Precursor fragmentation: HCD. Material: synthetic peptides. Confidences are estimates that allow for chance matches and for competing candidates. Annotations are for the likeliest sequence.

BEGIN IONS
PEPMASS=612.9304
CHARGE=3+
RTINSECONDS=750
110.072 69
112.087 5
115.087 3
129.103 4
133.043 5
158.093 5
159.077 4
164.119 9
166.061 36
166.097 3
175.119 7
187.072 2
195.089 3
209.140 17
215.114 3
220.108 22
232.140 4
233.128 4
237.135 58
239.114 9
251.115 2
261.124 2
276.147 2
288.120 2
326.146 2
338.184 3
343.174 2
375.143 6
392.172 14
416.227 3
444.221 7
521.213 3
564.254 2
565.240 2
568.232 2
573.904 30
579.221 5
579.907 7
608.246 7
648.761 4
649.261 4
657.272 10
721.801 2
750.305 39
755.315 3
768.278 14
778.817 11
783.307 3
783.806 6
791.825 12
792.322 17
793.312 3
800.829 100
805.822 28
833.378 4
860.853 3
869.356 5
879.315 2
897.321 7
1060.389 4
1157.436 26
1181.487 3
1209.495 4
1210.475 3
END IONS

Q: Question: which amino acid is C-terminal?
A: R, arginine.

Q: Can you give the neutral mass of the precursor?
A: Computed: 1835.769 Da. Method: (m/z − 1.00728) × 3.

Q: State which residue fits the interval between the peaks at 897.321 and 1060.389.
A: The difference is 163.068, which corresponds to tyrosine (Y), residue mass 163.063.

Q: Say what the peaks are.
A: 175.119 [y_1]; 232.140 [y_2]; 392.172 [y_3]; 521.213 [y_4]; 608.246 [y_5]; 768.278 [y_6]; 897.321 [y_7]; 1060.389 [y_8]; 1157.436 [y_9]; 579.221 [y_9^2]; 657.272 [y_10^2]; 721.801 [y_11^2]; 750.305 [y_12^2]; 800.829 [y_13^2]; 869.356 [y_14^2]; 579.907 [y_14^3]; 237.135 [b_2]; 338.184 [b_3]; 158.093 [y_1-NH3]; 215.114 [y_2-NH3]; 375.143 [y_3-NH3]; 879.315 [y_7-H2O]; 648.761 [y_10-NH3^2]; 791.825 [y_13-H2O^2]; 792.322 [y_13-NH3^2]; 860.853 [y_14-NH3^2]; 209.140 [a_2]; 159.077 [TG internal]; 187.072 [GE internal]; 233.128 [PY-CO internal]; 239.114 [HT internal]; 261.124 [PY internal]; 288.120 [TGE internal]; 343.174 [GER internal]; 444.221 [TGER internal]; 110.072 [H immonium]; 112.087 [R-NH3 immonium]; 133.043 [C(cam) immonium]; 649.261 [y_10-NH3^2 iso1]

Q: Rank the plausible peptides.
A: VHTGERPYEC[Carbamidomethyl]SEC[Carbamidomethyl]GR [0.99]